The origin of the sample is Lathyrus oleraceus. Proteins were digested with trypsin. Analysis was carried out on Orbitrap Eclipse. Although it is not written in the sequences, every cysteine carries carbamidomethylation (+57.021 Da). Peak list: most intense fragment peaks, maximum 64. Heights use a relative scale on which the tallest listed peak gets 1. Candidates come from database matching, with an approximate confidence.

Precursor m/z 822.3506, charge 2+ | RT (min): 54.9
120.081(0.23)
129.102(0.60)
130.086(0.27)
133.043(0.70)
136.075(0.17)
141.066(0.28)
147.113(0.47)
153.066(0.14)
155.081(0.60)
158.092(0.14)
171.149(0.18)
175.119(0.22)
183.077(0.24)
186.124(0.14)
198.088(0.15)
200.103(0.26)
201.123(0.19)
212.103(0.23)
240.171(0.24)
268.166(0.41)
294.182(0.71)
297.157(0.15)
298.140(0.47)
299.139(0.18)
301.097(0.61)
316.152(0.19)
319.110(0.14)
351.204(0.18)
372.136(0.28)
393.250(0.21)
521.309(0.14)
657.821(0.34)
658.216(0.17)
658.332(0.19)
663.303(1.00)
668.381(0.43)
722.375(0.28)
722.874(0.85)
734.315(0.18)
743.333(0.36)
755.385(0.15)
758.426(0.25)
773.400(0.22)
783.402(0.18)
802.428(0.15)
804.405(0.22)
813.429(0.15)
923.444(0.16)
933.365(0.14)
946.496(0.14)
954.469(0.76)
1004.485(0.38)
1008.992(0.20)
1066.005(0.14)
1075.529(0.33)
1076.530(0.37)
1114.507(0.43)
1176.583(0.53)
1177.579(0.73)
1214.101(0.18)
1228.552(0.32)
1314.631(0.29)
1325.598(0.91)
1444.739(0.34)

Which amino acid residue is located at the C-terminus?
Lysine, written K.

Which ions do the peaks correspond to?
663.303 y11++, 1325.598 y11+, 954.469 y8+, 294.182 y2+, 133.043 imm. C(cam), 301.097 b3-H2O+, 129.102 y1-H2O+, 147.113 y1+, 668.381 y5+, 1114.507 y9+, 1228.552 y10+, 141.066 b2-H2O+, 372.136 internal CPN, 130.086 y1-NH3+, 120.081 imm. F, 393.250 y3+, 783.402 y6+, 734.315 y12-H2O++, 521.309 y4+, 319.110 b3+

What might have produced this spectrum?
{"GTCPNCGNDFQVFK": "almost certain"}
Apparently also in the isolation window: AQPGITASDVNVDEVK (2+, m/z 821.92): 200.103 b2+, 297.157 b3+, 802.428 y7+, 1075.529 y10+, 1176.583 y11+